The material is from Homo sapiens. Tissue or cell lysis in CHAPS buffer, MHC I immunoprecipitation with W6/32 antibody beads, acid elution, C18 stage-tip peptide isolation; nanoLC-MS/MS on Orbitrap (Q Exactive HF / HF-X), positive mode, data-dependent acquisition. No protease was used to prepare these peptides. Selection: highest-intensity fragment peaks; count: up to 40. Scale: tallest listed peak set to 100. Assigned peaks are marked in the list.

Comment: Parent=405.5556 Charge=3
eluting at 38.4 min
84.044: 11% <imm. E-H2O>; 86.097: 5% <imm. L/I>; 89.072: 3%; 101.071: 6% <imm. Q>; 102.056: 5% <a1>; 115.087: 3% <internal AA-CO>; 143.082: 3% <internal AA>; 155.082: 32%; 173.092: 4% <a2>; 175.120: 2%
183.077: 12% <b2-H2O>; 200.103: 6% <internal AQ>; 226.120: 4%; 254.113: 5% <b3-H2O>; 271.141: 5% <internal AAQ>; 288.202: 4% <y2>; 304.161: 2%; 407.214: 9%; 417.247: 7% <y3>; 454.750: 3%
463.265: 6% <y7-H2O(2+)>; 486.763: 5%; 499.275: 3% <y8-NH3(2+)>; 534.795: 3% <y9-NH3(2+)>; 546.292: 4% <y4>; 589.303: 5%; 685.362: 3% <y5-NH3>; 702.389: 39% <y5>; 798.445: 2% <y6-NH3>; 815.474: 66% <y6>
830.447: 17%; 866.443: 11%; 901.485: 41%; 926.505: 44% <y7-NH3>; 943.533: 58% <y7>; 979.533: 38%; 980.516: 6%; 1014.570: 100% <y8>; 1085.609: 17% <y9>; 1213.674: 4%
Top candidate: EAAQLREERL (prob. 0.99)
PTMs: none; Formula: C50H87N17O18; Calculated mass: 1213.6415 Da; Precursor error: +2.9 ppm; Share of listed intensity explained: 70%; Backbone bonds with an ion: 8 of 9; Protein: Elongation factor 1-delta (EEF1D, P29692); Taxon: Homo sapiens; Measured neutral mass: 1213.645 Da; Stretches of unproven order: R9-L10